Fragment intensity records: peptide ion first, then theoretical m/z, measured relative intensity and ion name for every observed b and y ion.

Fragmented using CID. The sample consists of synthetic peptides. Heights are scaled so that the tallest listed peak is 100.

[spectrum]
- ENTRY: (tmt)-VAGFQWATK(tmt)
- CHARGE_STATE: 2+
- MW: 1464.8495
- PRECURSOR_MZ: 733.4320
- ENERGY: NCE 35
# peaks
- 329.24	41 [b(1)]
- 376.28	51 [y(1)]
- 400.28	35 [b(2)]
- 457.30	19 [b(3)]
- 477.32	79 [y(2)]
- 505.29	1 [y(6)++]
- 548.36	52 [y(3)]
- 604.37	47 [b(4)]
- 862.50	31 [y(5)]
- 918.50	40 [b(6)]
- 989.54	61 [b(7)]
- 1009.57	21 [y(6)]
- 1066.59	58 [y(7)]
- 1090.59	23 [b(8)]
- 1137.63	100 [y(8)]

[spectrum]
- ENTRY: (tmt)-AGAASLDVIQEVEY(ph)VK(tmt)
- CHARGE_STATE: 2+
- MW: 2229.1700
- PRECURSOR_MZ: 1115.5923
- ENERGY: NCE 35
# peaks
- 358.23	6 [b(2)]
- 376.28	28 [y(1)]
- 429.27	14 [b(3)]
- 475.34	9 [y(2)]
- 500.30	16 [b(4)]
- 587.34	17 [b(5)]
- 658.84	2 [y(8)++]
- 700.42	15 [b(6)]
- 718.37	19 [y(3)]
- 815.45	95 [b(7)]
- 847.42	4 [y(4)]
- 901.46	1 [y(13)++]
- 914.51	44 [b(8)]
- 936.98	2 [y(14)++]
- 946.48	25 [y(5)]
- 965.49	1 [y(15)++]
- 1027.60	48 [b(9)]
- 1075.53	100 [y(6)]
- 1155.66	20 [b(10)]
- 1284.70	29 [b(11)]
- 1316.67	26 [y(8)]
- 1383.77	21 [b(12)]
- 1415.74	46 [y(9)]
- 1512.81	20 [b(13)]
- 1530.77	18 [y(10)]
- 1643.85	8 [y(11)]
- 1730.88	10 [y(12)]
- 1755.84	11 [b(14)]
- 1801.92	6 [y(13)]
- 1854.91	21 [b(15)]
- 1872.96	4 [y(14)]
- 1929.98	4 [y(15)]

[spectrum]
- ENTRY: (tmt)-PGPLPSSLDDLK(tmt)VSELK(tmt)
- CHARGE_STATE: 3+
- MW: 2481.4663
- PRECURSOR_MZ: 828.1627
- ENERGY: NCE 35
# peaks
- 376.28	9 [y(1)]
- 384.24	6 [b(2)]
- 489.36	12 [y(2)]
- 581.38	5 [y(6)++]
- 594.38	19 [b(4)]
- 618.40	4 [y(3)]
- 637.93	100 [y(7)++]
- 695.44	56 [y(8)++]
- 705.43	22 [y(4)]
- 752.95	3 [y(9)++]
- 778.47	4 [b(6)]
- 804.50	16 [y(5)]
- 809.49	5 [y(10)++]
- 839.99	15 [b(12)++]
- 853.01	3 [y(11)++]
- 865.50	3 [b(7)]
- 889.53	15 [b(13)++]
- 896.53	2 [y(12)++]
- 933.04	7 [b(14)++]
- 945.05	42 [y(13)++]
- 978.58	3 [b(8)]
- 997.56	24 [b(15)++]
- 1001.60	3 [y(14)++]
- 1050.12	14 [y(15)++]
- 1054.11	7 [b(16)++]
- 1078.63	10 [y(16)++]
- 1093.61	26 [b(9)]
- 1161.76	4 [y(6)]
- 1208.64	35 [b(10)]
- 1274.84	5 [y(7)]
- 1321.72	3 [b(11)]
- 1389.87	3 [y(8)]
- 1504.90	1 [y(9)]
- 1889.10	2 [y(13)]